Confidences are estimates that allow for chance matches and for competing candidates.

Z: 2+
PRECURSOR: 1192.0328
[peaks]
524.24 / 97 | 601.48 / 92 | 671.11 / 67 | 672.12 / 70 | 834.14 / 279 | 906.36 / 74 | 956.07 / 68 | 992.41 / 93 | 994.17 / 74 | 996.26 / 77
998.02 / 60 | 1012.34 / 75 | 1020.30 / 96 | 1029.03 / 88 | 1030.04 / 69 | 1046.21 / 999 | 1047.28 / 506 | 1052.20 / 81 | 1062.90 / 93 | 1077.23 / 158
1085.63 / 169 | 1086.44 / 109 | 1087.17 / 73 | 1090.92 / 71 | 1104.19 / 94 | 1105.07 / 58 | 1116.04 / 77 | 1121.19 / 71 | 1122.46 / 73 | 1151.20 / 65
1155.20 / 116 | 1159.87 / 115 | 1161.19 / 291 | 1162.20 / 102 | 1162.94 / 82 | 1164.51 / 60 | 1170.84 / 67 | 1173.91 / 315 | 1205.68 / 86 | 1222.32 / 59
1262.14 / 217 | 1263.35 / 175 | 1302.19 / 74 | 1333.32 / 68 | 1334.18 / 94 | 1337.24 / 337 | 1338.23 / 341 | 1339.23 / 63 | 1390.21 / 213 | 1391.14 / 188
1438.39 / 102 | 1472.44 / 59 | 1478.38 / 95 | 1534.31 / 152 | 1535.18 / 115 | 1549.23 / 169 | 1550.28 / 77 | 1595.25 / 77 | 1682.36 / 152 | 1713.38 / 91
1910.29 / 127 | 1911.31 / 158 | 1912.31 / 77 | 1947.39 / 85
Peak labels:
m/z 671.11: y5
m/z 834.14: y6
m/z 906.36: b8
m/z 1020.30: y18-H2O^2
m/z 1029.03: y8-NH3 or y18^2
m/z 1046.21: y8
m/z 1047.28: y8+i
m/z 1085.63: y19^2
m/z 1104.19: b11-NH3
m/z 1105.07: b11-NH3+i
m/z 1121.19: b11
m/z 1161.19: y9
m/z 1162.20: y9+i
m/z 1222.32: b12
m/z 1262.14: y10
m/z 1333.32: y11
m/z 1337.24: b13
m/z 1338.23: b13+i
m/z 1390.21: y12
m/z 1391.14: y12+i
m/z 1534.31: y14
m/z 1535.18: y14+i
m/z 1549.23: b15
m/z 1550.28: b15+i
m/z 1910.29: y17
m/z 1911.31: y17+i
Peptide matches:
1. LVLFDNM(ox)GSGATDPDYFSFDR | 99%
Modifications: oxidation on M7; Chemical formula: C106H151N25O36S; Error: +1.5 ppm; Bonds covered: 11 of 20; Protein: AB hydrolase-1 domain-containing protein (KP509_28G021700, A0A8T2RCT7); Residues: 47-67; Observed mass: 2382.051 Da; Stretches of unproven order: L1-V2, L3-F4, D5-M7, P14-D15, F17-R21

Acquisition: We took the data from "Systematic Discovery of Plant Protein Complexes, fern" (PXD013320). Sample organism: Ceratopteris richardii. Sample details: run type: fraction series; material: frond extract; extract: native extract, size exclusion chromatography. The digestion used trypsin. Tandem mass spectra were obtained on Orbitrap Fusion. Low-resolution MS/MS; allow 0.5 m/z on fragment masses.